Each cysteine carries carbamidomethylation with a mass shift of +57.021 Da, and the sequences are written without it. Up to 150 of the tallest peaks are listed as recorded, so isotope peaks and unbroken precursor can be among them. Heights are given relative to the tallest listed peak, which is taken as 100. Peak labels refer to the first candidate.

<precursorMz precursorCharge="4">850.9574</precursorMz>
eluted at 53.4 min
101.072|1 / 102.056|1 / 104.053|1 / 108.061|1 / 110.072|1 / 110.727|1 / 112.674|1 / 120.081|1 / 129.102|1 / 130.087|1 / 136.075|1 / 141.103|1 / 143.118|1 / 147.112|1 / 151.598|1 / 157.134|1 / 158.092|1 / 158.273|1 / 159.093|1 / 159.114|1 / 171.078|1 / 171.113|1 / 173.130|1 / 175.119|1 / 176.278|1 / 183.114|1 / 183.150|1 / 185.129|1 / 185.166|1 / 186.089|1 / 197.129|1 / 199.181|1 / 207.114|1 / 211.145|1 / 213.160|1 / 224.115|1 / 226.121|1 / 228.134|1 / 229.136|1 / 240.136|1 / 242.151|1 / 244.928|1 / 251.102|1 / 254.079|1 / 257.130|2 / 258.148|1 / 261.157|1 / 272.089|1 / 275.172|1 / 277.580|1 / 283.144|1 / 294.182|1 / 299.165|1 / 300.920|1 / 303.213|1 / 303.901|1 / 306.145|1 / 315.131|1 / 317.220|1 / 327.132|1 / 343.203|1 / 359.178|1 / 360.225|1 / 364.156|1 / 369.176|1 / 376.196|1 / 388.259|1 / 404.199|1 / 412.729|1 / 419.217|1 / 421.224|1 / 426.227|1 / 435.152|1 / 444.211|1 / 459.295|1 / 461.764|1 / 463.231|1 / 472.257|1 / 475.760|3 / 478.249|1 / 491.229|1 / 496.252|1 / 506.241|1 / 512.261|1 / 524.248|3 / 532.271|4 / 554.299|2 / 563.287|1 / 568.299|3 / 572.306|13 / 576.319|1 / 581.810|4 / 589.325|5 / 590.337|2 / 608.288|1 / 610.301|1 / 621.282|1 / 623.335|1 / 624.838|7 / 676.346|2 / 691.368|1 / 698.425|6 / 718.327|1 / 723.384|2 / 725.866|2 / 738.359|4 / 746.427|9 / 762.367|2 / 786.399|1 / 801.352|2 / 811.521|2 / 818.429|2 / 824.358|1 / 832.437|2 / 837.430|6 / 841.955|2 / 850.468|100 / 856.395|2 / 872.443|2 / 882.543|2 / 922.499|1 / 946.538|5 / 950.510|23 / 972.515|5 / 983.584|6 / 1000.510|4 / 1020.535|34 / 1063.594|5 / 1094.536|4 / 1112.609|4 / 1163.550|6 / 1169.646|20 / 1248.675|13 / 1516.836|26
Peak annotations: 147.112 y(1) +K, 275.172 y(2) +Q, 388.259 y(3) +L, 459.295 y(4) +A, 590.337 y(5) +M, 746.427 y(7) +GV, 946.538 y(9) +SI, 1516.836 y(14), 1020.535 y(19)++, 1112.609 y(21)++ +AL, 211.145 b(2) +IP, 576.319 b(5) +EHV, 723.384 b(6) +F, 426.227 b(7)++ +Q, 950.510 b(8) +V, 475.760 b(8)++, 1063.594 b(9) +I, 589.325 b(10)++ +N, 1248.675 b(11) +A, 624.838 b(11)++, 129.102 y(1)-H2O, 130.087 y(1)-NH3, 258.148 y(2)-NH3, 818.429 y(15)-H2O++, 183.150 a(2), 143.118 internal IG-CO, 157.134 internal AL-CO, 158.092 internal NA-CO, 171.113 internal IG, 185.129 internal AL, 185.166 internal VI-CO, 186.089 internal NA, 213.160 internal VI, 228.134 internal QV, 242.151 internal QL, 359.178 internal GVMA, 463.231 internal PEHV, 512.261 internal HVFQ, 524.248 internal PTSTH, 610.301 internal PEHVF, 738.359 internal PEHVFQ, 101.072 imm Q, 102.056 imm E, 104.053 imm M, 110.072 imm H, 120.081 imm F, 229.136 internal QV M+1
Ranked matches:
- IPEHVFQVINALPTSTHPMTQLSIGVMALQK 0.99
Chemical formula: C153H250N40O43S2; Monoisotopic mass: 3399.8047 Da; Error: -1.2 ppm; Intensity explained: 40%

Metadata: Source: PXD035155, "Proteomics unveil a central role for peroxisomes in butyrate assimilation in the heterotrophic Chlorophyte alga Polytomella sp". Organism(s): Polytomella sp. SAG 198.80. Conditions of this sample: strain: SAG 198.80; material: cells; medium: HAP medium with acetate (1 gC/L); time: exponential growth phase. Protein digestion was performed with trypsin. The peptides were measured on Q Exactive HF.